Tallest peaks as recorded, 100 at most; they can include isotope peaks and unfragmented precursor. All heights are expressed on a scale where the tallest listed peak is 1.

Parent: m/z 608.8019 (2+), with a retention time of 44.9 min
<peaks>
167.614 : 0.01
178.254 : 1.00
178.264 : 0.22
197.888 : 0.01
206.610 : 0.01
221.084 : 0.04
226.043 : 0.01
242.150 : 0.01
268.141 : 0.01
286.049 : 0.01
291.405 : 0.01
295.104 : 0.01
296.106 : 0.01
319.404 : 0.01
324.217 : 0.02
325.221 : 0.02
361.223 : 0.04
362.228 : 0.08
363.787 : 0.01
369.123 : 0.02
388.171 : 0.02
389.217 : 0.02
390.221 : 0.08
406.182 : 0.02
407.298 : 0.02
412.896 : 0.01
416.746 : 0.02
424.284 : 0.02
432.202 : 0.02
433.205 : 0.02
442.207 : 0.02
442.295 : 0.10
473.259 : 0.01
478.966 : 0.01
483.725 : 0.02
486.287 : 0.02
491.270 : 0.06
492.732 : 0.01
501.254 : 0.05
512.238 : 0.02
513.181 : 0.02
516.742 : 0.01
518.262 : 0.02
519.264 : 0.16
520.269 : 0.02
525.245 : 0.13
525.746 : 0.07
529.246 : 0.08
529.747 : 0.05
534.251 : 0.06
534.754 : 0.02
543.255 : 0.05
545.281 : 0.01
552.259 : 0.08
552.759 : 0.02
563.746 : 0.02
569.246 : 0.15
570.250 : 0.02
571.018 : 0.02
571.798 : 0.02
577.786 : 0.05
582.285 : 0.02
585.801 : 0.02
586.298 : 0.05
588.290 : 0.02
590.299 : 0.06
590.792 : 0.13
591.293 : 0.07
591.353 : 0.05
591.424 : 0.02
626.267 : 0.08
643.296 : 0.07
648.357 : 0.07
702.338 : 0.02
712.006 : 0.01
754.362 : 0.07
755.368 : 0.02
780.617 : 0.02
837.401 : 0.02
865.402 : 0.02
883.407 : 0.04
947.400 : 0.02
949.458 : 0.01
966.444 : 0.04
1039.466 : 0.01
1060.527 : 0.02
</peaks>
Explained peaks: 648.357 y6+; 949.458 y8+ +WD; 268.141 b2+ +[-17.0265]-QR; 569.246 b4+ +WD; 626.267 b5+ +G; 754.362 b6+ +K; 883.407 b7+ +E; 442.207 b7++; 492.732 b8++ +T; 543.255 b9++ +T; 865.402 b7-H2O+; 966.444 b8-H2O+; 483.725 b8-H2O++; 534.251 b9-H2O++; 534.754 b9-H2O++ isotope; 570.250 b4+ isotope; 755.368 b6+ isotope
Top hit: [-17.0265]-QRWDGKETTI
Confidence in the match: very high
Close rivals: none found
Elemental formula: C53H81N15O18
Calculated monoisotopic mass: 1215.5884 Da
Precursor error: +0.7 ppm
Protein match: Myelin P2 protein (PMP2, P02689)
Protein positions: 96-105
Organism: Homo sapiens
Order not shown by the fragments: Q1-R2, W3-D4

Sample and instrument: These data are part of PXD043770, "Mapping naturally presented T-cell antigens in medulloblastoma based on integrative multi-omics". The sample originates from Homo sapiens. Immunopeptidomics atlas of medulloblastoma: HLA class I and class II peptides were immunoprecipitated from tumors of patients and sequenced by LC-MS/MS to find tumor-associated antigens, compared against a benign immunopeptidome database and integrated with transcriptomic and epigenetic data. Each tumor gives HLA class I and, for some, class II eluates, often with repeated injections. Sample details: material: brain tumor tissue; clinical group: medulloblastoma; extract: HLA class I immunoprecipitation (W6/32). No protease was used to prepare these peptides. Note that the data were acquired on Orbitrap Fusion Lumos with CID fragmentation.